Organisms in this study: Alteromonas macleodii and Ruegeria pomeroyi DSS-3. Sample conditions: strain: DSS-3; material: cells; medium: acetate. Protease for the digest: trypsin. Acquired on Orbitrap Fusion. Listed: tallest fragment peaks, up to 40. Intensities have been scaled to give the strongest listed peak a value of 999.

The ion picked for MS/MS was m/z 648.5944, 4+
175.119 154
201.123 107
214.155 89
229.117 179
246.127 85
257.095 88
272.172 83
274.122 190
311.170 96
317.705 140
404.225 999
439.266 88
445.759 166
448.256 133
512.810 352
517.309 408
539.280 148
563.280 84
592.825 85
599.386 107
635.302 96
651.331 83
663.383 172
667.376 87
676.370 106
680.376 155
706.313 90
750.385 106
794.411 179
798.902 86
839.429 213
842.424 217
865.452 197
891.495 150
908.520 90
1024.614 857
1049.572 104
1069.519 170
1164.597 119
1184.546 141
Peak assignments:
175.119 → y1
404.225 → y4
517.309 → y5
680.376 → y6
794.411 → y7
865.452 → y8
1049.572 → y10
1164.597 → y11
651.331 → y12 2+
750.385 → y14 2+
842.424 → y16 2+
908.520 → b9
663.383 → b7-NH3
891.495 → b9-NH3
445.759 → b9-H2O 2+
798.902 → b16-NH3 2+
214.155 → a2
201.123 → LD-CO internal
229.117 → LD internal
311.170 → PGGV internal
539.280 → PGGVLD internal
Sequences that fit:
* QLKPGGVLDPSPTHDAIANYIGATR: probable
Formula: C114H183N33O36 | Intensity explained: 56% | Bonds covered: 11 of 24 | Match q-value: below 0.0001 | From protein: Transcriptional regulator, Crp/Fnr family (SPOA0206, Q5LL23) | Protein positions: 174-198 | Protein's organism: Ruegeria pomeroyi | Order not shown by the fragments: Q1-D9, P10-S11, P12-T13, A16-I17, G22-T24